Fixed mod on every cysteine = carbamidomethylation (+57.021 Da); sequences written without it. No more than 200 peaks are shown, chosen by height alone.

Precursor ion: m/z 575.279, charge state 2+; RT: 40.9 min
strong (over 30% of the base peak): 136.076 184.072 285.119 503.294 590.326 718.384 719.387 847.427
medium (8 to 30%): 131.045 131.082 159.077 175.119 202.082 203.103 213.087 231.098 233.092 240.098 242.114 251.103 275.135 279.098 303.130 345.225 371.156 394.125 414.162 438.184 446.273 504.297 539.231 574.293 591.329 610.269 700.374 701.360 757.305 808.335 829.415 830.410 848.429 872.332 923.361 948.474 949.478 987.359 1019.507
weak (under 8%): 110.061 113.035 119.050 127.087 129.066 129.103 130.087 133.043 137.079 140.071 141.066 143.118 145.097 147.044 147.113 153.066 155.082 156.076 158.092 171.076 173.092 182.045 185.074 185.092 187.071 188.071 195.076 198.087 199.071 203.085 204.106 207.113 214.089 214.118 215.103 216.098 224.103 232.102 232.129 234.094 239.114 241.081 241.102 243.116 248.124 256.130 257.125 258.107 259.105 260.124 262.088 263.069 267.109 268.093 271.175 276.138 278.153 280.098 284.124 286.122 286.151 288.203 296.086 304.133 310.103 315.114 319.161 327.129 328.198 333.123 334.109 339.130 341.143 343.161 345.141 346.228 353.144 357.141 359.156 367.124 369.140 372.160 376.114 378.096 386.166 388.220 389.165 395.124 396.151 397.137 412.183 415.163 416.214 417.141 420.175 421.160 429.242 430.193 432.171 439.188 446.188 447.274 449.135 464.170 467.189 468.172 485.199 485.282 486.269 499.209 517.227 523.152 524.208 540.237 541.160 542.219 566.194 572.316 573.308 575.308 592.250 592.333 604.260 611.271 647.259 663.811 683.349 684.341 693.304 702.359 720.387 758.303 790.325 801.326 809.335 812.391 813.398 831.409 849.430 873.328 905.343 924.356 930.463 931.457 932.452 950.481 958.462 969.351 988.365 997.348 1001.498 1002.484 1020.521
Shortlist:
  (carb)-SATEQSGTGIR | 0.99
Modified residues: carbamylation on the N-terminus | Molecular formula: C44H76N16O20 | Source protein: Apoptosis-inducing factor 1, mitochondrial (AIFM1, O95831) | Taxon: Homo sapiens | Observed mass: 1148.543 Da | Order not fixed by the main ion series: none
Fragment assignments:
175.12 → y1
288.20 → y2
345.23 → y3
446.27 → y4
503.29 → y5
590.33 → y6
718.38 → y7
847.43 → y8
948.47 → y9
1019.51 → y10
131.05 → b1
202.08 → b2
303.13 → b3
432.17 → b4
647.26 → b6
158.09 → y1-NH3
271.18 → y2-NH3
328.20 → y3-NH3
429.24 → y4-NH3
485.28 → y5-H2O
486.27 → y5-NH3
572.32 → y6-H2O
700.37 → y7-H2O
701.36 → y7-NH3
829.42 → y8-H2O
930.46 → y9-H2O
1001.50 → y10-H2O
1002.48 → y10-NH3
184.07 → b2-H2O
285.12 → b3-H2O
414.16 → b4-H2O
542.22 → b5-H2O
275.14 → a3
131.08 → int. GT-CO
141.07 → int. GT-H2O
145.10 → int. AT-CO
155.08 → int. AT-H2O
159.08 → int. GT
173.09 → int. AT
198.09 → int. QS-H2O
203.10 → int. TE-CO
213.09 → int. TE-H2O
216.10 → int. QS
231.10 → int. TE
240.10 → int. EQ-H2O
258.11 → int. EQ
327.13 → int. EQS-H2O
341.14 → int. TEQ-H2O
345.14 → int. EQS
359.16 → int. TEQ
430.19 → int. ATEQ
446.19 → int. TEQS
185.07 → b2-H2O M+1
203.09 → b2 M+1
204.11 → int. TE-CO M+1
214.09 → int. TE-H2O M+1
232.10 → int. TE M+1
241.10 → int. EQ-H2O M+1
276.14 → a3 M+1
286.12 → b3-H2O M+1
304.13 → b3 M+1
346.23 → y3 M+1
415.16 → b4-H2O M+1
447.27 → y4 M+1
504.30 → y5 M+1
591.33 → y6 M+1
592.33 → y6 M+2
702.36 → y7-NH3 M+1
719.39 → y7 M+1
720.39 → y7 M+2
848.43 → y8 M+1
849.43 → y8 M+2
949.48 → y9 M+1
950.48 → y9 M+2

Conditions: Sample origin: Homo sapiens. Sample conditions: strain: HEK293T; material: cells; method: Q Exactive, data-dependent MS/MS. The protein sample was treated with trypsin for digestion. Fragmentation by HCD.